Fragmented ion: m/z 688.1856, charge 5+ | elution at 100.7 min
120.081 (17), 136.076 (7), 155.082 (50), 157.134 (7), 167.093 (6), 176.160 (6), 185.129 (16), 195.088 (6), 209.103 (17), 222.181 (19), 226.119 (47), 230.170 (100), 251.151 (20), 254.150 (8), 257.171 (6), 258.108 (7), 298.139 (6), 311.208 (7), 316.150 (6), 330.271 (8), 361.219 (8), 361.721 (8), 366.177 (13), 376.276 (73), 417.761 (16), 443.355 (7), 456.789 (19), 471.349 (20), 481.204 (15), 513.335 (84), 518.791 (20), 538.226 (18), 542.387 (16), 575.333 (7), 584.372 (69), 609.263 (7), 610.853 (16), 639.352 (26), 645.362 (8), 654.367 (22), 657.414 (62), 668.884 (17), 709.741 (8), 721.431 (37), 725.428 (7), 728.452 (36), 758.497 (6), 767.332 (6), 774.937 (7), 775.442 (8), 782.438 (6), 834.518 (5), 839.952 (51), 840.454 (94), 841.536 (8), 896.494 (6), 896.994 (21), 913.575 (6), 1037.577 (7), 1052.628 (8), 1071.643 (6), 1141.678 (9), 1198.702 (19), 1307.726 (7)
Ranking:
#1 K[+229.1629]IADALASAAGHLDDLPGALSALSDLHAHK[+229.1629] (0.85)
#2 [+229.1629]-KIADALASAAGHLDDLPGALSALSDLHAHK[+229.1629] (0.15)
Monoisotopic mass: 3435.8880 Da
Share of listed intensity explained: 84%
Bond coverage: 21 of 29
From protein: Alpha-globin (Hbat1, A8DUV1)
Protein positions: 62-91
Protein's organism: Mus musculus
Precursor neutral mass: 3435.892 Da
Matched peaks (top candidate): {"155.082": "internal-PG", "157.134": "internal-IA-CO", "167.093": "internal-GH-CO", "185.129": "internal-IA", "195.088": "internal-GH", "209.103": "internal-HA", "226.119": "internal-PGA", "230.170": "intact tag", "251.151": "internal-HL", "257.171": "y(2)(2+)", "258.108": "internal-ADA", "298.139": "internal-LSD-H2O", "316.150": "internal-LSD", "330.271": "a(1)", "361.219": "y(4)(2+)", "366.177": "internal-HLD", "376.276": "y(1)", "417.761": "y(5)(2+)", "443.355": "a(2)", "456.789": "b(7)(2+)", "471.349": "b(2)", "481.204": "internal-HLDD", "513.335": "y(2)", "518.791": "y(7)(2+)", "542.387": "b(3)", "575.333": "y(8)(2+)", "584.372": "y(3)", "610.853": "y(9)(2+)", "645.362": "y(10)-H2O(2+)", "654.367": "y(10)(2+)", "657.414": "b(4)", "721.431": "y(4)", "728.452": "b(5)", "774.937": "y(13)(2+)", "775.442": "y(13)(2+) M+1", "782.438": "b(14)(2+)", "834.518": "y(5)", "839.952": "b(15)(2+)", "840.454": "b(15)(2+) M+1", "841.536": "b(6)", "896.494": "b(16)(2+)", "1052.628": "b(9)-H2O", "1141.678": "b(10)", "1198.702": "b(11)", "1307.726": "y(10)"}

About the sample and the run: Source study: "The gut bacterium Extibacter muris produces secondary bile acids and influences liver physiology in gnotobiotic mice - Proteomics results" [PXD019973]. Species of origin: Mus musculus. Sample details: material: liver. enzyme=trypsin. Run on Q Exactive HF.